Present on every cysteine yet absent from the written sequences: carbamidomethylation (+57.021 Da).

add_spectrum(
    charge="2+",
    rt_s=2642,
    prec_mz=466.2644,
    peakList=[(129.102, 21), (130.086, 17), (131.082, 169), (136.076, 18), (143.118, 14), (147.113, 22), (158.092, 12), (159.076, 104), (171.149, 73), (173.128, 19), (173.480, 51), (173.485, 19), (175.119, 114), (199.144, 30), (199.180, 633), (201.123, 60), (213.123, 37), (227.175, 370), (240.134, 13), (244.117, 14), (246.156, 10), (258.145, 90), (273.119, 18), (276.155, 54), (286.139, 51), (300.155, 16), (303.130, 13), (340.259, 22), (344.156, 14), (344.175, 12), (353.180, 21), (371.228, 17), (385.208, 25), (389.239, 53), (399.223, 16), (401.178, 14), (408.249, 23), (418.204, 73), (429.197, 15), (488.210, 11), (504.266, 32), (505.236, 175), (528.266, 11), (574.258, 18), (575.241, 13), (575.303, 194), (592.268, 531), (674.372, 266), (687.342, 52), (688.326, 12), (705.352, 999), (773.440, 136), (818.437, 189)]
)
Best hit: ILLSSGADR (almost certain)
Calculated mass: 930.5134 Da | Matched intensity: 68% | Taxon: Chlamydomonas reinhardtii
Peak identities: y7 (705.352) | a2 (199.180) | y6 (592.268) | b2 (227.175) | y8 (818.437) | y5 (505.236) | y1 (175.119) | y4 (418.204) | int(LS) (201.123) | y7-H2O (687.342) | b3 (340.259) | y7++ (353.180) | int(LS-CO) (173.128) | y2-NH3 (273.119) | y6-H2O (574.258) | y5-H2O++ (244.117) | y3-NH3 (344.156) | y4-NH3 (401.178) | y6-NH3 (575.241) | int(SSGA) (303.130) | y7-NH3 (688.326) | y1-NH3 (158.092) | y7-H2O++ (344.175) | y5-NH3 (488.210)
Another precursor seems to contribute: SAVVADIEK [z=2] - y1 (147.113) | b2 (159.076) | b3 (258.145) | y2 (276.155) | y3 (389.239) | y4 (504.266) | y5 (575.303) | y6 (674.372) | y7 (773.440)

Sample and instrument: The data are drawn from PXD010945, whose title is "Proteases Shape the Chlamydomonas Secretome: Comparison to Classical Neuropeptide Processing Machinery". The sample was prepared from Chlamydomonas reinhardtii. Proteins were proteolysed with trypsin. MS instrument: Orbitrap Fusion | fragmentation: HCD.